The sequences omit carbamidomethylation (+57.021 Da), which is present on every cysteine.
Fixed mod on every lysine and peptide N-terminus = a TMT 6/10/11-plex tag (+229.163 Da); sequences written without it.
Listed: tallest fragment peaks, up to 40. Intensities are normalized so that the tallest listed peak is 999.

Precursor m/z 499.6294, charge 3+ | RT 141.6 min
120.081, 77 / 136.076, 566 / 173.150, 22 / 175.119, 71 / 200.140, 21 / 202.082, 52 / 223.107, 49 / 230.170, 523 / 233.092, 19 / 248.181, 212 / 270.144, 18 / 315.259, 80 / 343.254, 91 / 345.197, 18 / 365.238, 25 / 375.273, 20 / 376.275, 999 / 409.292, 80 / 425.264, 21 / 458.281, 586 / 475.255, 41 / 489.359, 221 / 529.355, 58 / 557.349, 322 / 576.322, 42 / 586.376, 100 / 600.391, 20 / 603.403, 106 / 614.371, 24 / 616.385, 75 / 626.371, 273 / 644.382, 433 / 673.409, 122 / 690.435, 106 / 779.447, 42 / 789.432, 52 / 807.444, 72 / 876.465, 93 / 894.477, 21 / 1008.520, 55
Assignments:
mz,ion
136.076,imm Y
202.082,internal SN
230.170,intact tag
315.259,a1+
343.254,b1+
376.275,y1+
458.281,b2+
489.359,y2+
529.355,a3+
557.349,b3+
586.376,y3-NH3+
603.403,y3+
616.385,a4+
626.371,b4-H2O+
644.382,b4+
673.409,y4-NH3+
690.435,y4+
779.447,a5+
789.432,b5-H2O+
807.444,b5+
876.465,b6-H2O+
894.477,b6+
1008.520,b7+
Hits:
  IDVSYSNIK - 0.99
Modified residues: only the fixed ones; Elemental formula: C62[13C]8H115N13[15N]2O20; Theoretical neutral mass: 1495.8652 Da; Mass error: +0.8 ppm; Matched intensity: 87%; Cleavages seen: 8 of 8; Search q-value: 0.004; Termini: one end was not made by the enzyme; Stretches of unproven order: none

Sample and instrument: Sample: Homo sapiens. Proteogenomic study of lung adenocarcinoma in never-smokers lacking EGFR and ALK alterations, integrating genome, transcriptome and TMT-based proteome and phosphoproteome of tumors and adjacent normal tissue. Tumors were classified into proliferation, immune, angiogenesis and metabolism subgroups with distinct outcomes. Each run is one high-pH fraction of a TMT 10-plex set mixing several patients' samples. Recorded for this sample: material: lung tissue; clinical group: never-smoker lung adenocarcinoma without EGFR or ALK alteration; extract: tryptic peptides, high-pH reversed-phase fraction, global proteome; fraction: 8. Enzyme used for proteolysis: trypsin. Spectra from Q Exactive, fragmentation method HCD.